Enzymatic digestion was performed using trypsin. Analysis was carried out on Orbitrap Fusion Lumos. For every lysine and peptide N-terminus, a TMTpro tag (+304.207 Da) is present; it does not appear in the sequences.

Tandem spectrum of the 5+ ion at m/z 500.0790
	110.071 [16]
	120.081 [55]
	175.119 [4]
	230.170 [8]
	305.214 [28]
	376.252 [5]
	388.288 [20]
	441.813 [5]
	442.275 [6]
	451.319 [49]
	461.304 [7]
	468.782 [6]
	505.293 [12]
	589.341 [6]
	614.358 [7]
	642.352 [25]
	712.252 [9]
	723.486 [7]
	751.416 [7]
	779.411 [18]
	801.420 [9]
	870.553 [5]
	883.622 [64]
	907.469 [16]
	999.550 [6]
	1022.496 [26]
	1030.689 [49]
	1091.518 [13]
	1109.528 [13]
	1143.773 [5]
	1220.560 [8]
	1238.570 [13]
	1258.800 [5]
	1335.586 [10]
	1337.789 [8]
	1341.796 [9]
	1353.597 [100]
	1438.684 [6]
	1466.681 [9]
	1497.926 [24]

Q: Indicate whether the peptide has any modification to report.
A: No.

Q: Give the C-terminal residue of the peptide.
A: Lysine, K.

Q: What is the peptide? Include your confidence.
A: AEHHQDSEDLFKK
Confidence: almost certain
Not ruled out: none

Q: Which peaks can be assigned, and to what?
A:
1353.597	b9
883.622	y2
120.081	F immonium
451.319	y1
1030.689	y3
305.214	intact tag
1022.496	b6
642.352	b3
779.411	b4
907.469	b5
110.071	H immonium
1238.570	b8
1109.528	b7
1091.518	b7-18
505.293	b2
1335.586	b9-18
1466.681	b10
1220.560	b8-18
751.416	a4
614.358	a3
1438.684	a10
1143.773	y4
1258.800	y5
376.252	b1

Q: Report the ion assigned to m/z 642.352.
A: m/z 642.352 is due to b3, that is, the first 3 residues (AEH), charge 1+.

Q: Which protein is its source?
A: SUN domain-containing protein 2 (Sun2, Q8BJS4), residues 378 to 390 (shared; other genes: 1).

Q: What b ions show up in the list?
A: b1, b2, b3, b4, b5, b6, b7, b8, b9 and b10.

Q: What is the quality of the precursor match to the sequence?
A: With a calculated m/z of 500.0791, the error comes to -0.2 ppm.